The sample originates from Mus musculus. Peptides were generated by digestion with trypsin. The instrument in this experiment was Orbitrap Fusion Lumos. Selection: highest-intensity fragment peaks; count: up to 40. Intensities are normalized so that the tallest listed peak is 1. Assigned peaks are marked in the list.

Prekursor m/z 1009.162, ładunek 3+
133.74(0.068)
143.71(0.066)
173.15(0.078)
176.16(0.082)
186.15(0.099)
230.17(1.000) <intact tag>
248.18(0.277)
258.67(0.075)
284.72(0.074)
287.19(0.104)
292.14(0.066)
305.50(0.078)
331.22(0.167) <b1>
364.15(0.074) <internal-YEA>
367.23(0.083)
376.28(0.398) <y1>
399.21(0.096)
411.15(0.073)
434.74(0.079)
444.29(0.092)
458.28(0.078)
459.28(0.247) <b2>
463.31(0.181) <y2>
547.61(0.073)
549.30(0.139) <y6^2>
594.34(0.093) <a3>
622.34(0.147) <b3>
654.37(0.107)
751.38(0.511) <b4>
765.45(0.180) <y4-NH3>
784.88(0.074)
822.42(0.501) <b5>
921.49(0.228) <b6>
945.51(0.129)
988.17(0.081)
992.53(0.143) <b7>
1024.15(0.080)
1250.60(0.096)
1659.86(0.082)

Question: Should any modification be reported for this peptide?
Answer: Yes, report a TMT 6/10/11-plex tag on the N-terminus, oxidation on M11 and a TMT 6/10/11-plex tag on K21.

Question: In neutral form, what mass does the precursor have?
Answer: Using (m/z − 1.00728) × 3, the mass is 3024.464 Da.

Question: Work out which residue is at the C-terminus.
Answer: K (lysine).

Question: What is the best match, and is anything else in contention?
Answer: {"[TMT6plex]-TQYEAVATSNM[Oxidation]QETEEWYRSK[TMT6plex]": 0.99}

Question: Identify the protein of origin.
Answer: Glial fibrillary acidic protein (Gfap, P03995), residues 237 to 257.